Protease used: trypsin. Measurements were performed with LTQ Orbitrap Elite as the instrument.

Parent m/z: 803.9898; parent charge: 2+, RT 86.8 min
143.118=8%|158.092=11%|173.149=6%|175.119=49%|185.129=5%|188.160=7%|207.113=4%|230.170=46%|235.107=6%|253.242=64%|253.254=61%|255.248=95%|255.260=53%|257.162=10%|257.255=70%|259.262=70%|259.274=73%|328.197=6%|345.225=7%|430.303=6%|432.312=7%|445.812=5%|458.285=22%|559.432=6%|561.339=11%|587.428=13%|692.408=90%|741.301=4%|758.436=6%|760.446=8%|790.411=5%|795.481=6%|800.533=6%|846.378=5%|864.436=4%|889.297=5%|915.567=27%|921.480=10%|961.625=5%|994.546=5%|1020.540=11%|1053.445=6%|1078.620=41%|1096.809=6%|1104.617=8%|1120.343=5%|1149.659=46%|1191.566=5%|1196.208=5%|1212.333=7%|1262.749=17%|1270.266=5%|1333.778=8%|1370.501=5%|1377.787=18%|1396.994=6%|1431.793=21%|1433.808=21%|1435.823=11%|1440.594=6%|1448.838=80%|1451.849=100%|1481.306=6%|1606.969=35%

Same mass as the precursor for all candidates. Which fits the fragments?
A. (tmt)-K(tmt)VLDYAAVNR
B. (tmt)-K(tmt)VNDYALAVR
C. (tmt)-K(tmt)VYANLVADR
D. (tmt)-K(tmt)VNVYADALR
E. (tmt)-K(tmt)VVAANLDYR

The answer is (tmt)-K(tmt)VNDYALAVR, option B.

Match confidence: very strong
Annotation: 158.09 [y1-NH3], 175.12 [y1], 230.17 [whole tag], 257.16 [y2-NH3], 328.20 [y3-NH3], 345.23 [y3], 559.43 [a1], 587.43 [b1], 692.41 [y6], 790.41 [y7-NH3], 795.48 [precursor-NH3^2], 800.53 [b3], 915.57 [b4], 921.48 [y8], 1020.54 [y9], 1078.62 [b5], 1149.66 [b6], 1262.75 [b7], 1333.78 [b8], 1606.97 [precursor]